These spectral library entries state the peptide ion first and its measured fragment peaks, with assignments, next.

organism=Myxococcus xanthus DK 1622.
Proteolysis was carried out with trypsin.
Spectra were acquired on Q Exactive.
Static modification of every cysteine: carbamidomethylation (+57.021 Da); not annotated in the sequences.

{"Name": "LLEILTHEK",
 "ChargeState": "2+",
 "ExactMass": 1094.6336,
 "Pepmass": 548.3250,
 "peaks": [[84.081, 6, "imm(K-NH3)"], [86.097, 100, "imm(L/I)"], [110.072, 11, "imm(H)"], [120.081, 5], [129.102, 9, "y1-H2O"], [136.076, 8], [147.113, 4, "y1"], [169.134, 9], [173.129, 11], [175.119, 10], [197.128, 11, "int(LT-H2O)"], [199.181, 67, "a2"], [201.123, 38], [215.139, 9, "int(LT)"], [227.175, 29, "b2"], [229.118, 17], [243.134, 8, "int(LE)"], [263.139, 24], [267.109, 4, "int(HE)"], [272.172, 81], [330.165, 5], [356.218, 12, "b3"], [405.226, 5], [413.214, 13, "y3"], [426.233, 4, "y7-H2O++"], [481.225, 3], [491.784, 4, "y8++"], [496.277, 8], [514.261, 12, "y4"], [571.323, 4], [594.328, 4], [627.346, 14, "y5"], [670.384, 4], [723.363, 3], [740.430, 15, "y6"], [767.443, 16], [851.461, 8, "y7-H2O"], [868.496, 4], [869.471, 32, "y7"], [982.553, 6, "y8"]]}
Estimated probability: 99%

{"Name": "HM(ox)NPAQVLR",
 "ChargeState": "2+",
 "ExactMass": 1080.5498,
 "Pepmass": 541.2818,
 "peaks": [[84.045, 9, "imm(Q-NH3)"], [84.081, 6], [86.097, 19, "imm(L/I)"], [101.071, 11, "imm(Q)"], [102.056, 4], [110.072, 100, "imm(H)"], [119.082, 4], [128.107, 2], [129.102, 8], [138.066, 3], [155.081, 3], [171.149, 8], [173.128, 12], [175.119, 24, "y1"], [179.048, 3], [183.113, 8], [185.092, 2], [193.109, 14], [201.123, 7], [203.102, 3], [204.077, 13], [221.103, 25, "b2-CH4SO"], [284.122, 3, "b5++"], [285.101, 13, "b2"], [317.136, 10], [335.145, 3, "b3-CH4SO"], [342.213, 3, "y6++"], [387.270, 2, "y3"], [500.278, 3], [509.284, 38, "p-CH4SO++"], [519.251, 2], [524.760, 2], [548.237, 3], [606.289, 11], [683.420, 33, "y6"], [753.350, 13], [797.461, 40, "y7"], [880.497, 23, "y8-CH4SO"], [882.395, 14], [944.490, 8, "y8"]]}
Estimated probability: 99%

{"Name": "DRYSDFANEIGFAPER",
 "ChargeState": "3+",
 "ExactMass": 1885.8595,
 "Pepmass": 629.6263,
 "peaks": [[130.086, 6], [136.076, 15, "imm(Y)"], [147.113, 12], [156.048, 7], [166.086, 6], [171.113, 6, "int(IG)"], [175.119, 25, "y1"], [199.071, 10], [207.113, 41], [215.139, 6], [227.066, 14], [235.107, 30], [244.093, 9, "int(NE)"], [249.123, 12], [259.108, 5], [260.197, 18], [340.173, 12], [384.188, 18, "y3-NH3"], [401.216, 24, "y3"], [439.158, 7], [472.252, 21, "y4"], [521.282, 7], [577.760, 9], [619.321, 16, "y5"], [637.257, 34, "b5"], [676.341, 100, "y6"], [698.349, 8], [782.398, 6], [784.324, 30, "b6"], [789.424, 42, "y7"], [811.428, 7], [827.361, 6], [855.363, 18, "b7"], [872.385, 8], [918.468, 10, "y8"], [969.400, 9, "b8"], [980.449, 6], [1070.451, 8, "a9"], [1081.428, 6, "b9-NH3"], [1098.449, 37, "b9"]]}
Estimated probability: 99%

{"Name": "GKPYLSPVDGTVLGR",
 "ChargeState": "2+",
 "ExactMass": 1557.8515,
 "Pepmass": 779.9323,
 "peaks": [[110.072, 28], [120.081, 31], [129.102, 60], [136.076, 16, "imm(Y)"], [143.118, 15], [147.113, 19], [171.113, 25], [175.119, 33, "y1"], [185.165, 86], [186.123, 17, "b2"], [201.123, 15], [213.160, 45], [233.128, 45], [261.123, 79], [263.103, 15], [288.203, 41], [347.229, 46], [350.135, 19], [374.208, 41, "int(PYL)"], [461.241, 27, "int(PYLS)"], [462.254, 20], [502.232, 26], [520.239, 33], [587.315, 19], [602.364, 32, "y6"], [609.324, 27], [687.374, 40, "y13++"], [761.420, 15], [803.417, 14], [890.448, 42], [913.511, 100, "y9"], [1000.543, 85, "y10"], [1043.499, 14], [1046.546, 14], [1060.515, 15], [1113.627, 38, "y11"], [1218.585, 22], [1276.688, 18, "y12"], [1347.630, 25], [1373.741, 26, "y13"]]}
Estimated probability: 99%